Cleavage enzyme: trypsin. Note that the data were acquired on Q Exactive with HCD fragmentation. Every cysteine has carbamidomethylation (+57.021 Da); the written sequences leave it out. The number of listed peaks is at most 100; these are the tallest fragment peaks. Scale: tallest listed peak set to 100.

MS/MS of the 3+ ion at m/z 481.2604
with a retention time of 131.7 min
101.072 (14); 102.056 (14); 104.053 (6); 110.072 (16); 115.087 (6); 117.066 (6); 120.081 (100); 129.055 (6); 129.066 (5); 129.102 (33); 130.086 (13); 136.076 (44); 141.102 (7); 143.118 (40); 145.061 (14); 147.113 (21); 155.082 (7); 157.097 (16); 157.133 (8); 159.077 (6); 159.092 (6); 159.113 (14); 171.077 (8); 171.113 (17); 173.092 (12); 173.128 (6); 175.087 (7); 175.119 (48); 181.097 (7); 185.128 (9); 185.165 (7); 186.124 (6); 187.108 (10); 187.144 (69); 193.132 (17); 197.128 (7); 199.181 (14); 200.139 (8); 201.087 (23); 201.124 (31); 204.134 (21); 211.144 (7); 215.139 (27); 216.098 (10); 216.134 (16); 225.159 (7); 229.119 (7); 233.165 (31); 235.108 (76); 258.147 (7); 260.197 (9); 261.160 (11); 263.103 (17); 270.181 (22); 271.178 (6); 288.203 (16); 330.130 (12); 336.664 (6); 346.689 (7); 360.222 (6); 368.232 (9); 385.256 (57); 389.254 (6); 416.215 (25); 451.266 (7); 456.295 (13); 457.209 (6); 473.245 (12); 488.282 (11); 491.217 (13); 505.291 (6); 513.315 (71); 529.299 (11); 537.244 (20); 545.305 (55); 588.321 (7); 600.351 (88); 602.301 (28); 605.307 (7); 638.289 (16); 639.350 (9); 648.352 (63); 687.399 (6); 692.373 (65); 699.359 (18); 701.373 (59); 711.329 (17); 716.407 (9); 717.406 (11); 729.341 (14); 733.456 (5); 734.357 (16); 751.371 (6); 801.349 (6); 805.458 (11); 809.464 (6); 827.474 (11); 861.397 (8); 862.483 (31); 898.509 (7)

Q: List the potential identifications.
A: TLAEEAGGLSGAPLR (secure, 99%)

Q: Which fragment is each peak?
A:
102.056,immonium E
175.119,y1
187.144,a2
193.132,y3²⁺
197.128,b2-H2O
215.139,b2
216.098,int. SGA
258.147,int. GLS
271.178,y2-NH3
288.203,y2
330.130,int. AEE
368.232,y3-NH3
385.256,y3
456.295,y4
513.315,y5
600.351,y6
711.329,b8-H2O
729.341,b8
809.464,y9-H2O
827.474,y9
898.509,y10
Another precursor seems to contribute: VGLFGGAGVGK [z=2] - y1 147.113, b2 157.097, y2 204.134, b3 270.181, y4 360.222, y6 488.282, y7 545.305, y8 692.373, y9 805.458, y10 862.483